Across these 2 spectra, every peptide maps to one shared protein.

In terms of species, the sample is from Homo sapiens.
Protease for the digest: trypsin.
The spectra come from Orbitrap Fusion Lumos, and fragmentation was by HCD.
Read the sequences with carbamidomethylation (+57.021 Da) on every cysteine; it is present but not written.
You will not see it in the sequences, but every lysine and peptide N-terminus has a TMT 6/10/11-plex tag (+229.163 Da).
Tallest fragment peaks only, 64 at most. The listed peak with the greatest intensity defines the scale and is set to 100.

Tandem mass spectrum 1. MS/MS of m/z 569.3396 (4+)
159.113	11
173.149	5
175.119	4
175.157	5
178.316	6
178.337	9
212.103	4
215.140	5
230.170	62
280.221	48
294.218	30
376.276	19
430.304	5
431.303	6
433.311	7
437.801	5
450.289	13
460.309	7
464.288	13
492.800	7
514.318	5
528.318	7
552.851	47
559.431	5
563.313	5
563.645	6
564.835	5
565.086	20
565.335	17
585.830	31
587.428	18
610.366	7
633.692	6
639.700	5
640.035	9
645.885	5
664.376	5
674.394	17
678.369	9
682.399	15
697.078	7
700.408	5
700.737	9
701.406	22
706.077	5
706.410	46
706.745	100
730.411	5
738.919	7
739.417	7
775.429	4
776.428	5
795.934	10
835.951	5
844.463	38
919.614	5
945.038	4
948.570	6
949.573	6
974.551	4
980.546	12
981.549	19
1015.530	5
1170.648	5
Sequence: KPNEGADGQWKK
Assignment confidence: 0.99
Assigned peaks:
159.113	11 ?
173.149	5 ?
175.119	4 ?
175.157	5 ?
178.316	6 ?
178.337	9 ?
212.103	4 ?
215.140	5 ?
230.170	62 cleaved tag
280.221	48 ?
294.218	30 b1++
376.276	19 y1
430.304	5 ?
431.303	6 ?
433.311	7 ?
437.801	5 ?
450.289	13 ?
460.309	7 y3++
464.288	13 b4++
492.800	7 b5++
514.318	5 ?
528.318	7 b6++
552.851	47 y5++
559.431	5 a1
563.313	5 y11+++
563.645	6 y11+++ 13C
564.835	5 precursor-H2O++++
565.086	20 precursor-NH3++++
565.335	17 precursor-NH3++++ 13C
585.830	31 b7++
587.428	18 b1
610.366	7 y6++
633.692	6 b11+++
639.700	5 ?
640.035	9 ?
645.885	5 y7++
664.376	5 ?
674.394	17 y8++
678.369	9 b9++
682.399	15 ?
697.078	7 ?
700.408	5 ?
700.737	9 ?
701.406	22 ?
706.077	5 ?
706.410	46 ?
706.745	100 ?
730.411	5 y9-NH3++
738.919	7 y9++
739.417	7 y9++ 13C
775.429	4 ?
776.428	5 ?
795.934	10 y10++
835.951	5 y11-NH3++
844.463	38 y11++
919.614	5 y3
945.038	4 ?
948.570	6 ?
949.573	6 ?
974.551	4 ?
980.546	12 ?
981.549	19 ?
1015.530	5 ?
1170.648	5 b7

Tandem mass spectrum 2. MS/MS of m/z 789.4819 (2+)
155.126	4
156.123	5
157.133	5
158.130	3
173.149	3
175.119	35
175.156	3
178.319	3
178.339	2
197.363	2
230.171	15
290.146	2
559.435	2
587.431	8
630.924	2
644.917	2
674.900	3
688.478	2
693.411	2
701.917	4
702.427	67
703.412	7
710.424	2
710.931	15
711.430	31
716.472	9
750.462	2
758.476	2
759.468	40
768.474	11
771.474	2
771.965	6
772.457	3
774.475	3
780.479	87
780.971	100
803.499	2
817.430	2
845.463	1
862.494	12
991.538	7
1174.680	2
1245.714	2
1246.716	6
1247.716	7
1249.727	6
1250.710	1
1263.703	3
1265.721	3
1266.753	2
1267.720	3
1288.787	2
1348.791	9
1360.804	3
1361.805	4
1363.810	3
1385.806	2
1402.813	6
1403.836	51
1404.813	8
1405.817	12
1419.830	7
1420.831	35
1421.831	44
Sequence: KESQKDR
Assignment confidence: 0.95
Assigned peaks:
155.126	4 ?
156.123	5 ?
157.133	5 ?
158.130	3 ?
173.149	3 ?
175.119	35 y1
175.156	3 ?
178.319	3 ?
178.339	2 ?
197.363	2 ?
230.171	15 cleaved tag
290.146	2 y2
559.435	2 a1
587.431	8 b1
630.924	2 ?
644.917	2 b5++
674.900	3 ?
688.478	2 a2
693.411	2 ?
701.917	4 ?
702.427	67 b6++
703.412	7 ?
710.424	2 ?
710.931	15 ?
711.430	31 ?
716.472	9 b2
750.462	2 ?
758.476	2 ?
759.468	40 ?
768.474	11 ?
771.474	2 ?
771.965	6 ?
772.457	3 ?
774.475	3 ?
780.479	87 precursor-H2O++
780.971	100 precursor-NH3++
803.499	2 b3
817.430	2 ?
845.463	1 y5-NH3
862.494	12 y5
991.538	7 y6
1174.680	2 ?
1245.714	2 ?
1246.716	6 ?
1247.716	7 ?
1249.727	6 ?
1250.710	1 ?
1263.703	3 ?
1265.721	3 ?
1266.753	2 ?
1267.720	3 ?
1288.787	2 ?
1348.791	9 ?
1360.804	3 ?
1361.805	4 ?
1363.810	3 ?
1385.806	2 ?
1402.813	6 ?
1403.836	51 b6
1404.813	8 ?
1405.817	12 ?
1419.830	7 ?
1420.831	35 ?
1421.831	44 ?

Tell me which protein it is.
SERPINE1 mRNA-binding protein 1 (SERBP1, Q8NC51).

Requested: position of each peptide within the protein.
KESQKDR (72-78), KPNEGADGQWKK (310-321).

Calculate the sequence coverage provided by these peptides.
Sequence coverage is 5% (19 of 408 residues).